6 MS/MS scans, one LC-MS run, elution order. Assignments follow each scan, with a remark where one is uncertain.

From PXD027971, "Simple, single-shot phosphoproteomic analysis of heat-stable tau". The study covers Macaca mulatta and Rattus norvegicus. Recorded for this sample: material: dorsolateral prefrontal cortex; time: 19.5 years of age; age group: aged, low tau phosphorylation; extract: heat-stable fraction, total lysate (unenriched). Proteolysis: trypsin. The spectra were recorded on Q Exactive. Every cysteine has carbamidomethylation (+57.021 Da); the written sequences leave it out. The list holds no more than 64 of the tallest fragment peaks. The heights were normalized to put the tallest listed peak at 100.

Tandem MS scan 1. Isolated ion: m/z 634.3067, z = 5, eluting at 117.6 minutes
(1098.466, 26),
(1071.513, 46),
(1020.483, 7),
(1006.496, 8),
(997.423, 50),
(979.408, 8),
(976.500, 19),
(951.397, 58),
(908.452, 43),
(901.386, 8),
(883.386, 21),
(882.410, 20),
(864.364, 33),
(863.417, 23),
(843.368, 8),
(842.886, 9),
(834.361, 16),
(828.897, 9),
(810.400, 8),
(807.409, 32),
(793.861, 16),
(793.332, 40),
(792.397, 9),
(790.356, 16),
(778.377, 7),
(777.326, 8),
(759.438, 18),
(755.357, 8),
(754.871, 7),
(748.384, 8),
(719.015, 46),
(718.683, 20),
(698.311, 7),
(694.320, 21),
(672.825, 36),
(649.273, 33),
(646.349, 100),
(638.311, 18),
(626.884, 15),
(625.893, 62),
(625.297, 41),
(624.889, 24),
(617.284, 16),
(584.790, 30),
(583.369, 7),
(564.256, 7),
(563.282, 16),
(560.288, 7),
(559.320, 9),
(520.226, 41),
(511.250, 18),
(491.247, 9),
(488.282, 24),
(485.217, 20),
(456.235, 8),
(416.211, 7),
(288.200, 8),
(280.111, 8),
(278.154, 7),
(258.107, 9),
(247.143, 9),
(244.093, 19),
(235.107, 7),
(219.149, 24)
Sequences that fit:
1. AGEATVEDQIPPSNLETAPVEHHQGFHEK	60%
2. anything else	40%
Ions assigned:
(1098.466, 26) <unknown>,
(1071.513, 46) <unknown>,
(1020.483, 7) <y18-NH3^2>,
(1006.496, 8) <unknown>,
(997.423, 50) <unknown>,
(979.408, 8) <unknown>,
(976.500, 19) <unknown>,
(951.397, 58) <unknown>,
(908.452, 43) <unknown>,
(901.386, 8) <b9>,
(883.386, 21) <b9-H2O>,
(882.410, 20) <y7>,
(864.364, 33) <unknown>,
(863.417, 23) <unknown>,
(843.368, 8) <unknown>,
(842.886, 9) <unknown>,
(834.361, 16) <unknown>,
(828.897, 9) <unknown>,
(810.400, 8) <unknown>,
(807.409, 32) <unknown>,
(793.861, 16) <unknown>,
(793.332, 40) <unknown>,
(792.397, 9) <unknown>,
(790.356, 16) <unknown>,
(778.377, 7) <unknown>,
(777.326, 8) <unknown>,
(759.438, 18) <unknown>,
(755.357, 8) <unknown>,
(754.871, 7) <unknown>,
(748.384, 8) <unknown>,
(719.015, 46) <y19^3 iso1>,
(718.683, 20) <y19^3>,
(698.311, 7) <unknown>,
(694.320, 21) <unknown>,
(672.825, 36) <y11^2>,
(649.273, 33) <unknown>,
(646.349, 100) <unknown>,
(638.311, 18) <unknown>,
(626.884, 15) <unknown>,
(625.893, 62) <unknown>,
(625.297, 41) <unknown>,
(624.889, 24) <unknown>,
(617.284, 16) <unknown>,
(584.790, 30) <unknown>,
(583.369, 7) <unknown>,
(564.256, 7) <unknown>,
(563.282, 16) <unknown>,
(560.288, 7) <y4>,
(559.320, 9) <unknown>,
(520.226, 41) <unknown>,
(511.250, 18) <b6-H2O>,
(491.247, 9) <unknown>,
(488.282, 24) <unknown>,
(485.217, 20) <unknown>,
(456.235, 8) <unknown>,
(416.211, 7) <unknown>,
(288.200, 8) <unknown>,
(280.111, 8) <unknown>,
(278.154, 7) <unknown>,
(258.107, 9) <b3>,
(247.143, 9) <unknown>,
(244.093, 19) <unknown>,
(235.107, 7) <unknown>,
(219.149, 24) <unknown>

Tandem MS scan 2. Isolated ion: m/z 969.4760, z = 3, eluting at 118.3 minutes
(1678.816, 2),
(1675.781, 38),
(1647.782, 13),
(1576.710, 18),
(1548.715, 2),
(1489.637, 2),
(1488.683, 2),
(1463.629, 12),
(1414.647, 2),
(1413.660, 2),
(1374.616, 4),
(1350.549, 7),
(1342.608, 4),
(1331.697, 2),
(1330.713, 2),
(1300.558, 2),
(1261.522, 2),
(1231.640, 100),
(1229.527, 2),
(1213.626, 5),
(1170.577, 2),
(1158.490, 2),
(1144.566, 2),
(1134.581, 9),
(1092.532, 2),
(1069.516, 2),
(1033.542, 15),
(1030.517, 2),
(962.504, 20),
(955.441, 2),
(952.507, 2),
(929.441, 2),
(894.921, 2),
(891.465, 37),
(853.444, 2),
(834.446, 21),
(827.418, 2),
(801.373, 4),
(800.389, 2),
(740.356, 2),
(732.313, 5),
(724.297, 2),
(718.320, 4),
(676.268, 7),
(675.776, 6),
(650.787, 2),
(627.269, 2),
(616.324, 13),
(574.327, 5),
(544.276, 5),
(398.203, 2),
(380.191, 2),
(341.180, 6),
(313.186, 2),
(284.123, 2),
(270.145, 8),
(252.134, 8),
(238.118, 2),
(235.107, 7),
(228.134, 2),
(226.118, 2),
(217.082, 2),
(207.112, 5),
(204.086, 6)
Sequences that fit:
1. YAASDSEPERDELLVPTAAGPYATVQR	90%
Mods: none; Stretches of unproven order: Y1-A2, A3-E12, P21-Y22, A23-R27
Ions assigned:
(1678.816, 2) <unknown>,
(1675.781, 38) <b15>,
(1647.782, 13) <a15>,
(1576.710, 18) <b14>,
(1548.715, 2) <a14>,
(1489.637, 2) <unknown>,
(1488.683, 2) <unknown>,
(1463.629, 12) <b13>,
(1414.647, 2) <unknown>,
(1413.660, 2) <unknown>,
(1374.616, 4) <unknown>,
(1350.549, 7) <b12>,
(1342.608, 4) <unknown>,
(1331.697, 2) <unknown>,
(1330.713, 2) <y13>,
(1300.558, 2) <unknown>,
(1261.522, 2) <unknown>,
(1231.640, 100) <y12>,
(1229.527, 2) <unknown>,
(1213.626, 5) <y12-H2O>,
(1170.577, 2) <unknown>,
(1158.490, 2) <unknown>,
(1144.566, 2) <unknown>,
(1134.581, 9) <y11>,
(1092.532, 2) <unknown>,
(1069.516, 2) <unknown>,
(1033.542, 15) <y10>,
(1030.517, 2) <unknown>,
(962.504, 20) <y9>,
(955.441, 2) <unknown>,
(952.507, 2) <unknown>,
(929.441, 2) <unknown>,
(894.921, 2) <unknown>,
(891.465, 37) <y8>,
(853.444, 2) <unknown>,
(834.446, 21) <y7>,
(827.418, 2) <unknown>,
(801.373, 4) <unknown>,
(800.389, 2) <unknown>,
(740.356, 2) <int. PERDEL>,
(732.313, 5) <b13^2>,
(724.297, 2) <unknown>,
(718.320, 4) <unknown>,
(676.268, 7) <unknown>,
(675.776, 6) <b12^2>,
(650.787, 2) <unknown>,
(627.269, 2) <int. PERDE>,
(616.324, 13) <y12^2>,
(574.327, 5) <y5>,
(544.276, 5) <unknown>,
(398.203, 2) <int. PTAAG>,
(380.191, 2) <unknown>,
(341.180, 6) <int. PTAA>,
(313.186, 2) <unknown>,
(284.123, 2) <unknown>,
(270.145, 8) <int. PTA>,
(252.134, 8) <int. PTA-H2O>,
(238.118, 2) <unknown>,
(235.107, 7) <b2>,
(228.134, 2) <int. VQ>,
(226.118, 2) <int. AGP>,
(217.082, 2) <int. SE>,
(207.112, 5) <a2>,
(204.086, 6) <unknown>

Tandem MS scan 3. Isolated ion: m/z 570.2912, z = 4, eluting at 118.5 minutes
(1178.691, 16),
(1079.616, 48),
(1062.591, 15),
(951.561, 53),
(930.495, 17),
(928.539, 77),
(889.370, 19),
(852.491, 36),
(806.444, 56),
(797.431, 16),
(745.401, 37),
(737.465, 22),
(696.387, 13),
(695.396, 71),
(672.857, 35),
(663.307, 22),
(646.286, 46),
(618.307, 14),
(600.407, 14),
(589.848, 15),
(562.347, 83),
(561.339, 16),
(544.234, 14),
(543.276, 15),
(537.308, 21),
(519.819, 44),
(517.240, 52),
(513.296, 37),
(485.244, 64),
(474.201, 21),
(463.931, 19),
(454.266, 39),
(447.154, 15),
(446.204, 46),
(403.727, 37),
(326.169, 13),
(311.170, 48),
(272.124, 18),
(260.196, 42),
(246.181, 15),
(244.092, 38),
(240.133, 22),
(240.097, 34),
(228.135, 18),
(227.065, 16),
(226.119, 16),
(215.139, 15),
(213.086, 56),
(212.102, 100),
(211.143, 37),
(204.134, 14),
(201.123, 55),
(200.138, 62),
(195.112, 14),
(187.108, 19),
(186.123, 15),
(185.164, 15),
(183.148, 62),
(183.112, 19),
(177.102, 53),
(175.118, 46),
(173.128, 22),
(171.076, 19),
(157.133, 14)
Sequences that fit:
1. AKMDAEQDPNVQVDHLNLLK	99%
Mods: none; Stretches of unproven order: A1-K2, M3-D4, Q7-D8, P9-N10, L16-L18, L19-K20
Ions assigned:
(1178.691, 16) <y10>,
(1079.616, 48) <y9>,
(1062.591, 15) <y9-NH3>,
(951.561, 53) <y8>,
(930.495, 17) <unknown>,
(928.539, 77) <unknown>,
(889.370, 19) <b8>,
(852.491, 36) <y7>,
(806.444, 56) <unknown>,
(797.431, 16) <unknown>,
(745.401, 37) <unknown>,
(737.465, 22) <y6>,
(696.387, 13) <unknown>,
(695.396, 71) <y12^2>,
(672.857, 35) <unknown>,
(663.307, 22) <unknown>,
(646.286, 46) <b6>,
(618.307, 14) <unknown>,
(600.407, 14) <y5>,
(589.848, 15) <y10^2>,
(562.347, 83) <unknown>,
(561.339, 16) <unknown>,
(544.234, 14) <unknown>,
(543.276, 15) <unknown>,
(537.308, 21) <unknown>,
(519.819, 44) <unknown>,
(517.240, 52) <b5>,
(513.296, 37) <unknown>,
(485.244, 64) <unknown>,
(474.201, 21) <unknown>,
(463.931, 19) <y12^3>,
(454.266, 39) <unknown>,
(447.154, 15) <int. MDAE>,
(446.204, 46) <b4>,
(403.727, 37) <unknown>,
(326.169, 13) <unknown>,
(311.170, 48) <int. PNV>,
(272.124, 18) <unknown>,
(260.196, 42) <y2>,
(246.181, 15) <unknown>,
(244.092, 38) <unknown>,
(240.133, 22) <unknown>,
(240.097, 34) <unknown>,
(228.135, 18) <unknown>,
(227.065, 16) <unknown>,
(226.119, 16) <unknown>,
(215.139, 15) <unknown>,
(213.086, 56) <unknown>,
(212.102, 100) <unknown>,
(211.143, 37) <unknown>,
(204.134, 14) <unknown>,
(201.123, 55) <unknown>,
(200.138, 62) <b2>,
(195.112, 14) <unknown>,
(187.108, 19) <unknown>,
(186.123, 15) <unknown>,
(185.164, 15) <unknown>,
(183.148, 62) <unknown>,
(183.112, 19) <b2-NH3>,
(177.102, 53) <unknown>,
(175.118, 46) <unknown>,
(173.128, 22) <unknown>,
(171.076, 19) <unknown>,
(157.133, 14) <unknown>

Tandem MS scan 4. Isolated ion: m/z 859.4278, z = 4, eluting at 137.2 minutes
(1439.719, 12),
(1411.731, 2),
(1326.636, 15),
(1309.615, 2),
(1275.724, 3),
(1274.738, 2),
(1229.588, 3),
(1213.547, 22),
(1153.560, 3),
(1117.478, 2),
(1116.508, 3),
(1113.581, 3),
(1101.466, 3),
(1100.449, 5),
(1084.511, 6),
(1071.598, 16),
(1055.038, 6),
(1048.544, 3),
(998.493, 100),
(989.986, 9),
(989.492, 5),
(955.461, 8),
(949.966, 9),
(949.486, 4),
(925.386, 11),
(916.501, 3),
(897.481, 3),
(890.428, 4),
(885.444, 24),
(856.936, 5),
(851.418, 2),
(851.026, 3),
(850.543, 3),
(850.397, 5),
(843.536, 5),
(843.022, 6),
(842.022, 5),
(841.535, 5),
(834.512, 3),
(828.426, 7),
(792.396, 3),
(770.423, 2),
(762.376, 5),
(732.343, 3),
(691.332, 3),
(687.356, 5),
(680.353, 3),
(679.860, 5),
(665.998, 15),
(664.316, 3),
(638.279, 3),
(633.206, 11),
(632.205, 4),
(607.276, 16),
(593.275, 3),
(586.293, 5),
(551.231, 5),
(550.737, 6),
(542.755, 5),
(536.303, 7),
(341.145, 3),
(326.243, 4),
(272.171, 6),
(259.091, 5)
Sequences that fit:
1. LPHNATTGYEELLPEGGPAEATDGSGALQGGLRR	90%
Mods: none; Stretches of unproven order: L1-G8, P18-E20, A21-D23, G24-R34
Ions assigned:
(1439.719, 12) <b13>,
(1411.731, 2) <unknown>,
(1326.636, 15) <b12>,
(1309.615, 2) <b12-NH3>,
(1275.724, 3) <unknown>,
(1274.738, 2) <unknown>,
(1229.588, 3) <unknown>,
(1213.547, 22) <b11>,
(1153.560, 3) <unknown>,
(1117.478, 2) <unknown>,
(1116.508, 3) <unknown>,
(1113.581, 3) <unknown>,
(1101.466, 3) <unknown>,
(1100.449, 5) <unknown>,
(1084.511, 6) <b10>,
(1071.598, 16) <y11>,
(1055.038, 6) <y22^2>,
(1048.544, 3) <unknown>,
(998.493, 100) <y21^2>,
(989.986, 9) <y21-NH3^2>,
(989.492, 5) <y21-H2O^2>,
(955.461, 8) <b9>,
(949.966, 9) <y20^2>,
(949.486, 4) <unknown>,
(925.386, 11) <unknown>,
(916.501, 3) <unknown>,
(897.481, 3) <unknown>,
(890.428, 4) <b17^2>,
(885.444, 24) <y19^2>,
(856.936, 5) <y18^2>,
(851.418, 2) <unknown>,
(851.026, 3) <unknown>,
(850.543, 3) <unknown>,
(850.397, 5) <unknown>,
(843.536, 5) <unknown>,
(843.022, 6) <unknown>,
(842.022, 5) <unknown>,
(841.535, 5) <unknown>,
(834.512, 3) <unknown>,
(828.426, 7) <y17^2>,
(792.396, 3) <b8>,
(770.423, 2) <unknown>,
(762.376, 5) <unknown>,
(732.343, 3) <unknown>,
(691.332, 3) <unknown>,
(687.356, 5) <unknown>,
(680.353, 3) <unknown>,
(679.860, 5) <y14^2>,
(665.998, 15) <y21^3>,
(664.316, 3) <unknown>,
(638.279, 3) <unknown>,
(633.206, 11) <unknown>,
(632.205, 4) <unknown>,
(607.276, 16) <b11^2>,
(593.275, 3) <unknown>,
(586.293, 5) <unknown>,
(551.231, 5) <unknown>,
(550.737, 6) <unknown>,
(542.755, 5) <b10^2>,
(536.303, 7) <y11^2>,
(341.145, 3) <int. PEGG>,
(326.243, 4) <unknown>,
(272.171, 6) <unknown>,
(259.091, 5) <int. EE>

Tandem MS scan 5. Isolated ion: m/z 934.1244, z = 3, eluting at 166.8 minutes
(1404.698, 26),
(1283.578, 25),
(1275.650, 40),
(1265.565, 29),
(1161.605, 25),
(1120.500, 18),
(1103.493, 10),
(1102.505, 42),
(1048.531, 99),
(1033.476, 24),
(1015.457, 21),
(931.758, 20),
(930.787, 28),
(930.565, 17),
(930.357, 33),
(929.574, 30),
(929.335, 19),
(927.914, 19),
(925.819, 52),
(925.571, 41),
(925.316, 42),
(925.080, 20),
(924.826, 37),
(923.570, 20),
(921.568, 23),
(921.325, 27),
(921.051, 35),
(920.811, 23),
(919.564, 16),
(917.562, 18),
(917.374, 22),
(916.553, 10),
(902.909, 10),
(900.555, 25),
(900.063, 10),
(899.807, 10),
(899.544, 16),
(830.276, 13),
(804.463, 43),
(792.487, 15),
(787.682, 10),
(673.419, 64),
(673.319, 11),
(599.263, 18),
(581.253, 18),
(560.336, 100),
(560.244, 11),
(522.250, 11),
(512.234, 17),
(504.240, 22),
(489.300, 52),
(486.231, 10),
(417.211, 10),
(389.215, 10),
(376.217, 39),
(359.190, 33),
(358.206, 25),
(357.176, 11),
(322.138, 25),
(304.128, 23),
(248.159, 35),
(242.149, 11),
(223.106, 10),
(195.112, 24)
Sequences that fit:
1. YGTISPEEGVSYLENLDEMIALQTK	99%
Mods: none; Stretches of unproven order: Y1-T3, I4-S5, P6-V10, D17-E18, T24-K25
Ions assigned:
(1404.698, 26) <y12>,
(1283.578, 25) <b12>,
(1275.650, 40) <y11>,
(1265.565, 29) <b12-H2O>,
(1161.605, 25) <y10>,
(1120.500, 18) <b11>,
(1103.493, 10) <unknown>,
(1102.505, 42) <b11-H2O>,
(1048.531, 99) <y9>,
(1033.476, 24) <b10>,
(1015.457, 21) <b10-H2O>,
(931.758, 20) <unknown>,
(930.787, 28) <unknown>,
(930.565, 17) <unknown>,
(930.357, 33) <unknown>,
(929.574, 30) <unknown>,
(929.335, 19) <unknown>,
(927.914, 19) <unknown>,
(925.819, 52) <unknown>,
(925.571, 41) <unknown>,
(925.316, 42) <unknown>,
(925.080, 20) <unknown>,
(924.826, 37) <unknown>,
(923.570, 20) <unknown>,
(921.568, 23) <unknown>,
(921.325, 27) <unknown>,
(921.051, 35) <unknown>,
(920.811, 23) <unknown>,
(919.564, 16) <unknown>,
(917.562, 18) <unknown>,
(917.374, 22) <unknown>,
(916.553, 10) <unknown>,
(902.909, 10) <unknown>,
(900.555, 25) <unknown>,
(900.063, 10) <unknown>,
(899.807, 10) <unknown>,
(899.544, 16) <unknown>,
(830.276, 13) <unknown>,
(804.463, 43) <y7>,
(792.487, 15) <unknown>,
(787.682, 10) <unknown>,
(673.419, 64) <y6>,
(673.319, 11) <unknown>,
(599.263, 18) <int. PEEGVS>,
(581.253, 18) <unknown>,
(560.336, 100) <y5>,
(560.244, 11) <unknown>,
(522.250, 11) <b5>,
(512.234, 17) <int. PEEGV>,
(504.240, 22) <b5-H2O>,
(489.300, 52) <y4>,
(486.231, 10) <unknown>,
(417.211, 10) <b4-H2O>,
(389.215, 10) <unknown>,
(376.217, 39) <y3>,
(359.190, 33) <y3-NH3>,
(358.206, 25) <y3-H2O>,
(357.176, 11) <int. LEN>,
(322.138, 25) <b3>,
(304.128, 23) <b3-H2O>,
(248.159, 35) <y2>,
(242.149, 11) <int. LQ>,
(223.106, 10) <unknown>,
(195.112, 24) <unknown>

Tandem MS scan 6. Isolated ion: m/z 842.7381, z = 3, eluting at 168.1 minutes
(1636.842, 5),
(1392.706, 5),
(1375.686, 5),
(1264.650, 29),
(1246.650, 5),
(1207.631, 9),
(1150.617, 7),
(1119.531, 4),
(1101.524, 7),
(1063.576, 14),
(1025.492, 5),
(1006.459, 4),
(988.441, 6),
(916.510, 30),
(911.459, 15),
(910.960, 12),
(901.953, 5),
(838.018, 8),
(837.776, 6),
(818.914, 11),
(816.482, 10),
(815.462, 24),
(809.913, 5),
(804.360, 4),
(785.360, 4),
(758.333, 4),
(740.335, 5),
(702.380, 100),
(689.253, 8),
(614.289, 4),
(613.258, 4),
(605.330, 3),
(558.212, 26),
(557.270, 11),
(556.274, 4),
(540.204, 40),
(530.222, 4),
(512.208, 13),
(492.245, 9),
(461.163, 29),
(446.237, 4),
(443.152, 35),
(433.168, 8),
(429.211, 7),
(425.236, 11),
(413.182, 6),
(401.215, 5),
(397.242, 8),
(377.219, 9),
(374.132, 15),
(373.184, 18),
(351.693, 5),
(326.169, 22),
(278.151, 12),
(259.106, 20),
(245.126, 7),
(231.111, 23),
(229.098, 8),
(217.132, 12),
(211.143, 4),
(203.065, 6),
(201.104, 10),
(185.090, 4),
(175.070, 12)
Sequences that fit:
1. QFDSPMPSPFQGGSFTLPLDVMK	99%
Mods: none; Stretches of unproven order: Q1-M6, P7-S8, P9-F10, M22-K23
Ions assigned:
(1636.842, 5) <y15>,
(1392.706, 5) <y13>,
(1375.686, 5) <y13-NH3>,
(1264.650, 29) <y12>,
(1246.650, 5) <y12-H2O>,
(1207.631, 9) <y11>,
(1150.617, 7) <y10>,
(1119.531, 4) <unknown>,
(1101.524, 7) <unknown>,
(1063.576, 14) <y9>,
(1025.492, 5) <unknown>,
(1006.459, 4) <unknown>,
(988.441, 6) <unknown>,
(916.510, 30) <y8>,
(911.459, 15) <y17^2 iso1>,
(910.960, 12) <y17^2>,
(901.953, 5) <y17-H2O^2>,
(838.018, 8) <unknown>,
(837.776, 6) <unknown>,
(818.914, 11) <y15^2>,
(816.482, 10) <unknown>,
(815.462, 24) <y7>,
(809.913, 5) <y15-H2O^2>,
(804.360, 4) <unknown>,
(785.360, 4) <unknown>,
(758.333, 4) <unknown>,
(740.335, 5) <unknown>,
(702.380, 100) <y6>,
(689.253, 8) <b6-NH3>,
(614.289, 4) <int. PSPFQG>,
(613.258, 4) <unknown>,
(605.330, 3) <y5>,
(558.212, 26) <b5-NH3>,
(557.270, 11) <int. PSPFQ>,
(556.274, 4) <int. PLDVM>,
(540.204, 40) <unknown>,
(530.222, 4) <unknown>,
(512.208, 13) <unknown>,
(492.245, 9) <y4>,
(461.163, 29) <b4-NH3>,
(446.237, 4) <unknown>,
(443.152, 35) <unknown>,
(433.168, 8) <unknown>,
(429.211, 7) <int. PSPF>,
(425.236, 11) <int. PLDV>,
(413.182, 6) <int. SPMP>,
(401.215, 5) <unknown>,
(397.242, 8) <unknown>,
(377.219, 9) <y3>,
(374.132, 15) <b3-NH3>,
(373.184, 18) <int. PFQ>,
(351.693, 5) <y6^2>,
(326.169, 22) <int. PLD>,
(278.151, 12) <y2>,
(259.106, 20) <b2-NH3>,
(245.126, 7) <int. PF>,
(231.111, 23) <unknown>,
(229.098, 8) <int. PM>,
(217.132, 12) <int. PF-CO>,
(211.143, 4) <int. LP>,
(203.065, 6) <int. DS>,
(201.104, 10) <int. PM-CO>,
(185.090, 4) <int. SP>,
(175.070, 12) <int. DS-CO>